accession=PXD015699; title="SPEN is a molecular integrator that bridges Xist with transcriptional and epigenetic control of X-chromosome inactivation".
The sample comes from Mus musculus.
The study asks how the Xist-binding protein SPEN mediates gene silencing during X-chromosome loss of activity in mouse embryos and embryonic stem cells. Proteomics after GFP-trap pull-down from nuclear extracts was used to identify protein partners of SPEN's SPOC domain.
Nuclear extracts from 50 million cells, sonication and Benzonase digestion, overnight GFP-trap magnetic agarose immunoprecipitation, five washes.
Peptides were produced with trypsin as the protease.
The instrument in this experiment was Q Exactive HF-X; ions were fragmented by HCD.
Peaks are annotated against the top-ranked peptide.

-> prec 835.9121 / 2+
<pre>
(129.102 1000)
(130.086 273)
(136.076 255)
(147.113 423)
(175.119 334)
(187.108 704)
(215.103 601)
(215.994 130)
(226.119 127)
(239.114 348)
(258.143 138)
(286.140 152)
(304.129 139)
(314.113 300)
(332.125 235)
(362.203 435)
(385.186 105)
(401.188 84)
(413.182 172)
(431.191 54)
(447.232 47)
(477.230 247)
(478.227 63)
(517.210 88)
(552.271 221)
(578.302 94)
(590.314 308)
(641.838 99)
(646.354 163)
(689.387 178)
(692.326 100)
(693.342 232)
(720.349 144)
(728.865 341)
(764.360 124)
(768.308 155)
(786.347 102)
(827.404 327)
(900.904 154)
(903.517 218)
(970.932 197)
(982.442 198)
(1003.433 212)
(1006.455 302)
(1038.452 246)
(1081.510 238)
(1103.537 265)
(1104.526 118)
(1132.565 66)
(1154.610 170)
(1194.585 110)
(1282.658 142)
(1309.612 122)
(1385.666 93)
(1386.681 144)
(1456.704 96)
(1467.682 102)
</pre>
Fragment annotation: y1-H2O (129.10), y1-NH3 (130.09), y1 (147.11), a2 (187.11), b2 (215.10), internal-HT (239.11), a3 (258.14), b3 (286.14), y3 (362.20), y4 (477.23), b6 (517.21), y5 (590.31), y12 2+ (641.84), y6 (689.39), y13 2+ (693.34), y14-NH3 2+ (720.35), y14 2+ (728.87), b8 (768.31), prec-NH3 2+ (827.40), y8 (903.52), b10 (982.44), b11 (1081.51), y10 (1154.61), b12 (1194.59), y12 (1282.66), b13 (1309.61), y13 (1385.67), y13 isotope (1386.68), y14 (1456.70)
Top hit: DVACGANHTLVLDSQK
Match probability: 0.99
Not ruled out: none close
Molecular formula: C69H115N21O25S
Bond coverage: 10 of 15
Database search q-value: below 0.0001
Species: Mus musculus
Measured neutral mass: 1669.810 Da
Order not fixed by the main ion series: D1-V2, G5-A6, N7-H8, T9-L10, S14-Q15